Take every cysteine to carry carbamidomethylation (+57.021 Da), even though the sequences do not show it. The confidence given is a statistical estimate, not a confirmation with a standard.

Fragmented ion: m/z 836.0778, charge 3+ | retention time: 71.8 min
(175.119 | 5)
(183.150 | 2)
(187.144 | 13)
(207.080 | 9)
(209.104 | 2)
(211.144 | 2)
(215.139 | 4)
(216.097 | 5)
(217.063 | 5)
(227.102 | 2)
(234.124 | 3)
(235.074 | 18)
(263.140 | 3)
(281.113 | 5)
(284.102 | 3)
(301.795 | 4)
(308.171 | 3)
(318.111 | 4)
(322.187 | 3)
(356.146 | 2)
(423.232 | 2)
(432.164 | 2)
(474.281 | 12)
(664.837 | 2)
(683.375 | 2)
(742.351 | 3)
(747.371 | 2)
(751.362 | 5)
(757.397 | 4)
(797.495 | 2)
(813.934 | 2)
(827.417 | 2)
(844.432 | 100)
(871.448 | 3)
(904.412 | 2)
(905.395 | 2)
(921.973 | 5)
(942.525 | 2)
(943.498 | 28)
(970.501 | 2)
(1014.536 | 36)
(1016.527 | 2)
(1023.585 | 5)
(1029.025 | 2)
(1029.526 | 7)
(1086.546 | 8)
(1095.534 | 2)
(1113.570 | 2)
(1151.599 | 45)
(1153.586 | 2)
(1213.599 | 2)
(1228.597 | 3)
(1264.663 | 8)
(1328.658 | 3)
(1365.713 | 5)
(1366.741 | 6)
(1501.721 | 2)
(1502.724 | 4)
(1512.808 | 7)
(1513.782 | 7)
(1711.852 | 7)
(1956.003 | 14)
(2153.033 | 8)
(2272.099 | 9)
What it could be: {"M(+15.99)STNTNTDIFTIHAVPGTDIWR": 0.90}
Precursor error: +6.3 ppm
Share of listed intensity explained: 72%
Taxon: Sordaria macrospora
Neutral mass: 2505.212 Da
Marked peaks: y1 at 175.119 | internal TI-CO at 187.144 | a2 at 207.080 | internal HA at 209.104 | internal TI at 215.139 | internal TN at 216.097 | b2-H2O at 217.063 | b2 at 235.074 | internal HAV at 308.171 | b3-H2O at 318.111 | internal IHA at 322.187 | internal TIHA at 423.232 | y3 at 474.281 | y12^2+ at 683.375 | y6 at 747.371 | y7-NH3 at 827.417 | y7 at 844.432 | y8 at 943.498 | y9 at 1014.536 | y18^2+ at 1029.025 | y10 at 1151.599 | y11 at 1264.663 | y12 at 1365.713 | y13 at 1512.808 | y17 at 1956.003 | y20 at 2272.099

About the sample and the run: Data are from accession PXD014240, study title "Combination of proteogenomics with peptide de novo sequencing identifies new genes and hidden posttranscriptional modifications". The sample was taken from Sordaria macrospora. Recorded for this sample: strain: R19027 (wild type); genotype: wild type; genome: PRJNA391581; material: mycelium; time: 7 days; medium: BMM liquid medium; method: trypsin digestion, pH 8. Digestion was done with trypsin.